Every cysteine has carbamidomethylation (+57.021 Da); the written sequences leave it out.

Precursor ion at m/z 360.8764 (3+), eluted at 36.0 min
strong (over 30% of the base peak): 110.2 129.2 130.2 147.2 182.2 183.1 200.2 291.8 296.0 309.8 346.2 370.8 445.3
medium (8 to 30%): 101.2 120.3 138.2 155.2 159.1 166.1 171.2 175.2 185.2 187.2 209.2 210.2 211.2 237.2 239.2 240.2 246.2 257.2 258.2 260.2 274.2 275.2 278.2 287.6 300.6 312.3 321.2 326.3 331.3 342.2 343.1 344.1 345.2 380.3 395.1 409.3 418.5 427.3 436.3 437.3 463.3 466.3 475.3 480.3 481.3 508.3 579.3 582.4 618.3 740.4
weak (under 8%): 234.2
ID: QVLGTHVAQK
Reliability: high, 99%
Could also be: none found
Modifications: none
Formula: C47H81N15O14
Calculated monoisotopic mass: 1079.6087 Da
Error: -1.3 ppm
Matched intensity: 41%
Bond coverage: 7 of 9
Fragment matches: 101.2 [a1+], 110.2 [imm H], 129.2 [y1-H2O+], 147.2 [y1+], 200.2 [a2+], 257.2 [y2-H2O+], 258.2 [y2-NH3+], 275.2 [y2+], 291.8 [y5++], 309.8 [b6-H2O++], 342.2 [y6++], 346.2 [y3+], 370.8 [y7++], 380.3 [b4-H2O+], 427.3 [y8++ or y4-H2O+], 445.3 [y4+], 582.4 [y5+], 740.4 [y7+]

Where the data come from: Recorded for this sample: organism: Salmonella enterica serovar Typhimurium; material: cells; medium: M9CA medium with glucose. Proteolysis was carried out with trypsin. The spectra were recorded on Orbitrap Fusion Lumos. The fragment scans are low resolution (about ±0.5 m/z).